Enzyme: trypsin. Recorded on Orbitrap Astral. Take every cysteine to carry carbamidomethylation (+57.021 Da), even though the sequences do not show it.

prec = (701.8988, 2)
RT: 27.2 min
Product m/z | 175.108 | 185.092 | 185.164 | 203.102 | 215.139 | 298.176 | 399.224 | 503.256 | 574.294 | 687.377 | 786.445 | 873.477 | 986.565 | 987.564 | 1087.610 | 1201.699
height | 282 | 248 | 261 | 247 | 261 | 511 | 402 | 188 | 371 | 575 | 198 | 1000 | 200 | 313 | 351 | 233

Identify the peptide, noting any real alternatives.
TTLTLSVIAEAQR, probability 0.99

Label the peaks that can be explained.
873.477	y8
687.377	y6
298.176	b3-H2O
399.224	b4-H2O
574.294	y5
1087.610	y10
175.108	a2
215.139	int. TL
185.092	b2-H2O
203.102	b2
986.565	y9
786.445	y7
503.256	y4

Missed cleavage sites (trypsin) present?
Count: 0.

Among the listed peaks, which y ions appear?
y4, y5, y6, y7, y8, y9 and y10.

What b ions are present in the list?
b2.

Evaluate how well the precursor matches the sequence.
Taking 701.8986 as the calculated m/z, the error equals +0.2 ppm.